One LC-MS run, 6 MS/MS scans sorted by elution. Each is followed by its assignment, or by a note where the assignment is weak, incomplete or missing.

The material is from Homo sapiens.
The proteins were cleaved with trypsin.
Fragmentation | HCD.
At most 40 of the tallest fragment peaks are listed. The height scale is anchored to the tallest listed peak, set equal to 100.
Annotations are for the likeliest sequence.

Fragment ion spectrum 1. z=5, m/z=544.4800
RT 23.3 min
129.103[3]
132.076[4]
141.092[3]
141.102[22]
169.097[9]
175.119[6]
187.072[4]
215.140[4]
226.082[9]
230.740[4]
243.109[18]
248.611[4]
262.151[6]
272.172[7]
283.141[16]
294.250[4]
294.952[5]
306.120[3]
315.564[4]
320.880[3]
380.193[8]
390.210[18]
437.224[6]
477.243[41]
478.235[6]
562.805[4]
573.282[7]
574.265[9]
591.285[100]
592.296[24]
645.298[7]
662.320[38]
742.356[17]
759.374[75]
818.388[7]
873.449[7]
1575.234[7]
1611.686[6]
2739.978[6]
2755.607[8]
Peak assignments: y1 +R at 175.119, y2 +S at 262.151, y3 +Q at 390.210, y4 +S at 477.243, y5 +N at 591.285, y6 +A at 662.320, y7 +P at 759.374, y7++ at 380.193, b2 +NQ at 243.109, y5-NH3 at 574.265, y6-NH3 at 645.298, y7-NH3 at 742.356, b2-NH3 at 226.082, PA-CO internal at 141.102, PA internal at 169.097, EG internal at 187.072, LT internal at 215.140, PAN internal at 283.141
ID: NQIHVKSPPREGSQGELTPANSQSR with an M+1 precursor
Match confidence: 0.90
Formula: C112H185N39O40
Theoretical neutral mass: 2716.3641 Da

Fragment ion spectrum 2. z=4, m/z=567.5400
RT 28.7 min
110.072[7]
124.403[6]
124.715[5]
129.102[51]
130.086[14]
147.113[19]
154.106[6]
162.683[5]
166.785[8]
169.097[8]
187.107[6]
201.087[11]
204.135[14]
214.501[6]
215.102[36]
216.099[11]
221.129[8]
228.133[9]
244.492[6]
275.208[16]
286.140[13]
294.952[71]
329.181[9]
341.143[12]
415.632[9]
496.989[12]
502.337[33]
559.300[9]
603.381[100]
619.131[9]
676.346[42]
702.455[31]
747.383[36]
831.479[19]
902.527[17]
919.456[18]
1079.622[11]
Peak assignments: y1 +K at 147.113, y2 +K at 275.208, y4 +NI at 502.337, y5 +T at 603.381, y6 +V at 702.455, y7 +E at 831.479, y8 +A at 902.527, y1-H2O at 129.102, y1-NH3 at 130.086, TNI internal at 329.181, Imm-H at 110.072
ID: EN[Deamidated]HNRTQQQVEAEVTNIKK
Match confidence: 0.25
Lower-ranked matches: ENHN[Deamidated]RTQQQVEAEVTNIKK [0.25]; ENHNRTQQQ[Deamidated]VEAEVTNIKK [0.15]; ENHNRTQ[Deamidated]QQVEAEVTNIKK [0.15]

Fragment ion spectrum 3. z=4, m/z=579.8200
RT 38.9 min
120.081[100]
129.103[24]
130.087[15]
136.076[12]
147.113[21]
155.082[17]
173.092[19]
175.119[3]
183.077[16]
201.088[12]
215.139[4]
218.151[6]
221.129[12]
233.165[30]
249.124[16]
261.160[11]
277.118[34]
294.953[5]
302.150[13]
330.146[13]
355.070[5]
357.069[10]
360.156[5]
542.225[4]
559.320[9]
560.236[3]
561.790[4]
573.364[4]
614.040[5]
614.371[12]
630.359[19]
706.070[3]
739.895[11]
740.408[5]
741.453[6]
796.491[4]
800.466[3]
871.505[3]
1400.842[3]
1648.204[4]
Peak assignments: y1 +K at 147.113, y2 +A at 218.151, y5 +ELI at 573.364, y7 +PA at 741.453, y14++ at 796.491, y16+++ +TF at 614.040, y18+++ +FE at 706.070, b2 +EA at 201.088, y1-H2O at 129.103, y1-NH3 at 130.087, b2-H2O at 183.077, b3-H2O at 330.146, b5-H2O at 560.236, a2 at 173.092, TF-CO internal at 221.129, FI-CO internal at 233.165, TF internal at 249.124, FI internal at 261.160, FE internal at 277.118, Imm-F at 120.081
ID: EAFETFINKRPNKPAELIAK
Match confidence: 0.90
Formula: C106H170N28O30
Theoretical neutral mass: 2315.2638 Da

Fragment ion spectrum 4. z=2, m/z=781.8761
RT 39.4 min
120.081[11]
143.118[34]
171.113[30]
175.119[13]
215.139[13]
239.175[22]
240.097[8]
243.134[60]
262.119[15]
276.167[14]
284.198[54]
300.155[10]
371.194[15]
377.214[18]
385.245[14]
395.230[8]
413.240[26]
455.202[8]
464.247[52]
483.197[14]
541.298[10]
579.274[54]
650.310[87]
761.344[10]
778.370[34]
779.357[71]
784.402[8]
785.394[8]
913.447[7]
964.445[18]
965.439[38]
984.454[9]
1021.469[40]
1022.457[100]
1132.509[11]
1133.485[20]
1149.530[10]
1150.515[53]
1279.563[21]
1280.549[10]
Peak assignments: y1 +R at 175.119, y2 +T at 276.167, y3 +T at 377.214, y4 +S at 464.247, y5 +D at 579.274, y6 +A at 650.310, y7 +Q[Deamidated] at 779.357, y8 +W at 965.439, y9 +G at 1022.457, y10 +Q at 1150.515, y11 +E at 1279.563, b2 +GI at 171.113, b3 +L at 284.198, b4 +E at 413.240, b5 +Q at 541.298, b7 +GW at 784.402, b8 +Q[Deamidated] at 913.447, y7-H2O at 761.344, y10-H2O at 1132.509, y10-NH3 at 1133.485, b4-H2O at 395.230, a2 at 143.118, a4 at 385.245, LE-CO internal at 215.139, LE internal at 243.134, LEQ internal at 371.194
ID: GILEQGWQ[Deamidated]ADSTTR
Match confidence: 0.98
Formula: C66H103N19O25
Theoretical neutral mass: 1561.7373 Da

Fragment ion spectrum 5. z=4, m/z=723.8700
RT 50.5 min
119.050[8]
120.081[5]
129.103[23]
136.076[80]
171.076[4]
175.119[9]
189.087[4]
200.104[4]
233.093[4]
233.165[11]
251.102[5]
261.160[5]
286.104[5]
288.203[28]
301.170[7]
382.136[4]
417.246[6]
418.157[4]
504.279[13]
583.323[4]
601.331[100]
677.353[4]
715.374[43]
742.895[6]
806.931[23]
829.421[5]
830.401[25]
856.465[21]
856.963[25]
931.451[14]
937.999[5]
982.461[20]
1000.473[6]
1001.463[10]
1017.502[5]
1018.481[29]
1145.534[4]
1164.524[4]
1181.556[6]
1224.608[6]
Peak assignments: y1 +R at 175.119, y2 +L at 288.203, y3 +E at 417.246, y4 +S at 504.279, y5 +P at 601.331, y5++ at 301.170, y6 +N at 715.374, y7 +N[Deamidated] at 830.401, y8 +T at 931.451, y9 +S at 1018.481, y10 +Y at 1181.556, b2 +FI at 261.160, b13++ at 742.895, b14++ +Q at 806.931, b15++ +V at 856.465, b16++ +Y at 937.999, y5-H2O at 583.323, y9-H2O at 1000.473, y9-NH3 at 1001.463, y10-NH3 at 1164.524, a2 at 233.165, ST-H2O internal at 171.076, ST internal at 189.087, AQ internal at 200.104, YS-H2O internal at 233.093, YS internal at 251.102, STN[Deamidated]N internal at 418.157, Imm-F at 120.081, Imm-Y at 136.076, b15++ M+1 at 856.963
ID: FIKPLSNAYHELAQVYSTN[Deamidated]NPSELR
Match confidence: 0.95
Formula: C130H198N34O41
Theoretical neutral mass: 2891.4454 Da

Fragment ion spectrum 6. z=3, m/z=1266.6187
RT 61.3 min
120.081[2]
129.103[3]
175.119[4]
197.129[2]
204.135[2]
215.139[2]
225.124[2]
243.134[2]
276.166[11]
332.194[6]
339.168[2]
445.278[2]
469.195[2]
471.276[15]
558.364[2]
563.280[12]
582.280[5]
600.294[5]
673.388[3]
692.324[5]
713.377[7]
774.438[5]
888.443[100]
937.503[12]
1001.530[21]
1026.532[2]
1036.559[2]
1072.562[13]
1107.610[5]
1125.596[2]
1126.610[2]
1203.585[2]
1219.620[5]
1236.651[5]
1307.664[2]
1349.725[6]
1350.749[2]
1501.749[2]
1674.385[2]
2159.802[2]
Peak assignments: y1 +R at 175.119, y2 +T at 276.166, y5 +GTE at 563.280, y6 +E at 692.324, y8 +PV at 888.443, y9 +L at 1001.530, y10 +A at 1072.562, y11 +F at 1219.620, PV internal at 197.129, LE-CO internal at 215.139, LE-H2O internal at 225.124, LE internal at 243.134, Imm-F at 120.081
ID: SGGNLEVMGLMLGKVDGETMIIMDSFALPVEGTETR
Match confidence: 0.60